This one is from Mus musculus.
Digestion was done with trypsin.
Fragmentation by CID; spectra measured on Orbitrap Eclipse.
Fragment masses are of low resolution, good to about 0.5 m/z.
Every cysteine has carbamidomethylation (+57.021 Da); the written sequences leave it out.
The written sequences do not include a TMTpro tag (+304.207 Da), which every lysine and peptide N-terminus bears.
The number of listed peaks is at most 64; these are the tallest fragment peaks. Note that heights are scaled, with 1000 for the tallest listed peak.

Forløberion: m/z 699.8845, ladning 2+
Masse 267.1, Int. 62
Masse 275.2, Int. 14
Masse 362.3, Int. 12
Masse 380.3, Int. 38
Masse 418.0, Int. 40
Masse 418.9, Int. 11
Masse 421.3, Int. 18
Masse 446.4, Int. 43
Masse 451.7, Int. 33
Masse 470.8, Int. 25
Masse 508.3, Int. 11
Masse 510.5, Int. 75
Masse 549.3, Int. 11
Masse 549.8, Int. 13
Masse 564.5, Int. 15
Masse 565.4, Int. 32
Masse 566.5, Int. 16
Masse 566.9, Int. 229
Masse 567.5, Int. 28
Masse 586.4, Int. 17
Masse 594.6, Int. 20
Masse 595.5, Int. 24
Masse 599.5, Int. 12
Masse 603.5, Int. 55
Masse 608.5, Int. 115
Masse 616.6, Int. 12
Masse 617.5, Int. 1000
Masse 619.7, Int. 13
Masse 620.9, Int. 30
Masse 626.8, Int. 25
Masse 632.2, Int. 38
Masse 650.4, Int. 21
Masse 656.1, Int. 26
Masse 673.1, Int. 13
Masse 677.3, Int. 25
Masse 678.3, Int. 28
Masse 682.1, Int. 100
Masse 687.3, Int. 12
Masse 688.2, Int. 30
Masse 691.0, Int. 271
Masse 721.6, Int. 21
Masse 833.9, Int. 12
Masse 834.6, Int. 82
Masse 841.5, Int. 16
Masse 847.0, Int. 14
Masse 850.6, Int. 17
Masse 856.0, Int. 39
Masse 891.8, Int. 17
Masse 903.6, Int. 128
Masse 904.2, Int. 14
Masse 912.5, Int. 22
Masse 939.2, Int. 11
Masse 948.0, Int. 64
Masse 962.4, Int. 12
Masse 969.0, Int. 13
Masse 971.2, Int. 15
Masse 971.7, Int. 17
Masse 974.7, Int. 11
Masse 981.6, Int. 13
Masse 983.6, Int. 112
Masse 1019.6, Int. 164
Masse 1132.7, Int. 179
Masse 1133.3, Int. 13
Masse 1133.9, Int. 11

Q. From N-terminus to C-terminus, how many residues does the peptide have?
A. 10 amino acid residues.

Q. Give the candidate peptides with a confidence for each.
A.
1) LMGDLGQLTF (99%)

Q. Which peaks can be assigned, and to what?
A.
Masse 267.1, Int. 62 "y2+"
Masse 275.2, Int. 14 "unassigned"
Masse 362.3, Int. 12 "unassigned"
Masse 380.3, Int. 38 "y3+"
Masse 418.0, Int. 40 "unassigned"
Masse 418.9, Int. 11 "unassigned"
Masse 421.3, Int. 18 "unassigned"
Masse 446.4, Int. 43 "unassigned"
Masse 451.7, Int. 33 "unassigned"
Masse 470.8, Int. 25 "unassigned"
Masse 508.3, Int. 11 "unassigned"
Masse 510.5, Int. 75 "unassigned"
Masse 549.3, Int. 11 "unassigned"
Masse 549.8, Int. 13 "unassigned"
Masse 564.5, Int. 15 "unassigned"
Masse 565.4, Int. 32 "y5+"
Masse 566.5, Int. 16 "y5+ isotope"
Masse 566.9, Int. 229 "unassigned"
Masse 567.5, Int. 28 "unassigned"
Masse 586.4, Int. 17 "unassigned"
Masse 594.6, Int. 20 "unassigned"
Masse 595.5, Int. 24 "unassigned"
Masse 599.5, Int. 12 "unassigned"
Masse 603.5, Int. 55 "unassigned"
Masse 608.5, Int. 115 "unassigned"
Masse 616.6, Int. 12 "unassigned"
Masse 617.5, Int. 1000 "unassigned"
Masse 619.7, Int. 13 "unassigned"
Masse 620.9, Int. 30 "unassigned"
Masse 626.8, Int. 25 "unassigned"
Masse 632.2, Int. 38 "unassigned"
Masse 650.4, Int. 21 "unassigned"
Masse 656.1, Int. 26 "unassigned"
Masse 673.1, Int. 13 "unassigned"
Masse 677.3, Int. 25 "unassigned"
Masse 678.3, Int. 28 "y6+"
Masse 682.1, Int. 100 "unassigned"
Masse 687.3, Int. 12 "unassigned"
Masse 688.2, Int. 30 "unassigned"
Masse 691.0, Int. 271 "p-H2O++"
Masse 721.6, Int. 21 "b4+"
Masse 833.9, Int. 12 "unassigned"
Masse 834.6, Int. 82 "b5+"
Masse 841.5, Int. 16 "unassigned"
Masse 847.0, Int. 14 "unassigned"
Masse 850.6, Int. 17 "unassigned"
Masse 856.0, Int. 39 "unassigned"
Masse 891.8, Int. 17 "unassigned"
Masse 903.6, Int. 128 "unassigned"
Masse 904.2, Int. 14 "unassigned"
Masse 912.5, Int. 22 "unassigned"
Masse 939.2, Int. 11 "unassigned"
Masse 948.0, Int. 64 "unassigned"
Masse 962.4, Int. 12 "unassigned"
Masse 969.0, Int. 13 "unassigned"
Masse 971.2, Int. 15 "unassigned"
Masse 971.7, Int. 17 "unassigned"
Masse 974.7, Int. 11 "unassigned"
Masse 981.6, Int. 13 "unassigned"
Masse 983.6, Int. 112 "unassigned"
Masse 1019.6, Int. 164 "b7+"
Masse 1132.7, Int. 179 "b8+"
Masse 1133.3, Int. 13 "unassigned"
Masse 1133.9, Int. 11 "unassigned"